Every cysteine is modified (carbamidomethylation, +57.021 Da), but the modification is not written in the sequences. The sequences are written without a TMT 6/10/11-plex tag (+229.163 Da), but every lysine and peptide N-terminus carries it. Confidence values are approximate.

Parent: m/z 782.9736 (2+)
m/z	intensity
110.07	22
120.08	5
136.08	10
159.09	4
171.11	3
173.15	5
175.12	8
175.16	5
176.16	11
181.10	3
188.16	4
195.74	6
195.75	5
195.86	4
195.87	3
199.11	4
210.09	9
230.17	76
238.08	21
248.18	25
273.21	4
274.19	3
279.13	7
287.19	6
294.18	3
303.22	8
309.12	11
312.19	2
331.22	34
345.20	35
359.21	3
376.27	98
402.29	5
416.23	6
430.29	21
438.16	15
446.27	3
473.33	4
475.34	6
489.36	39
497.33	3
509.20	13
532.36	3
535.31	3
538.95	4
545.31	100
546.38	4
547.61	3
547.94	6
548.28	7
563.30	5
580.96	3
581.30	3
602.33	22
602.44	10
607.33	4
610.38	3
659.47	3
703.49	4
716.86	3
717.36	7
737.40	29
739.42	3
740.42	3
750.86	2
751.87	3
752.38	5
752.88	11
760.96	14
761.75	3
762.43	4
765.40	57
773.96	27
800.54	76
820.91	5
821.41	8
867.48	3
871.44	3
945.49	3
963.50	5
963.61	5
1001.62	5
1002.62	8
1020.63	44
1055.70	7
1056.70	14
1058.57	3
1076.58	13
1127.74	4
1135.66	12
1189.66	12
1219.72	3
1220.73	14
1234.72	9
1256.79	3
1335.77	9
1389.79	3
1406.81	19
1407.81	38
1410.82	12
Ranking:
  TVDGYPTIIK (confidence 99%)
Modifications: only the fixed ones
Elemental formula: C67[13C]8H123N13[15N]2O20
Mass error: +3.1 ppm
Bond coverage: 9 of 9
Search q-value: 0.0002
Organism: Oceanidesulfovibrio marinus
Precursor neutral mass: 1563.933 Da
Order not fixed by the main ion series: none
Annotated peaks:
mz,ion
376.27,y1
489.36,y2
602.44,y3
703.49,y4
800.54,y5
963.61,y6
1020.63,y7
1135.66,y8
1234.72,y9
331.22,b1
430.29,b2
545.31,b3
602.33,b4
765.40,b5
963.50,b7
1076.58,b8
1189.66,b9
1002.62,y7-H2O
945.49,b7-H2O
1058.57,b8-H2O
303.22,a1
402.29,a2
737.40,a5
773.96,p-H2O²⁺
171.11,int PT-CO
181.10,int PT-H2O
199.11,int PT
294.18,int PTI-H2O
312.19,int PTI
136.08,imm. Y
230.17,intact tag

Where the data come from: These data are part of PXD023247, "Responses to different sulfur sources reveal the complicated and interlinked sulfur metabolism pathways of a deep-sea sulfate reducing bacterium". Sample from Oceanidesulfovibrio marinus. Sample details: run type: fraction series; strain: CS1; material: cells. Cleaved with trypsin. Spectra were acquired by HCD fragmentation; the instrument was Q Exactive Plus.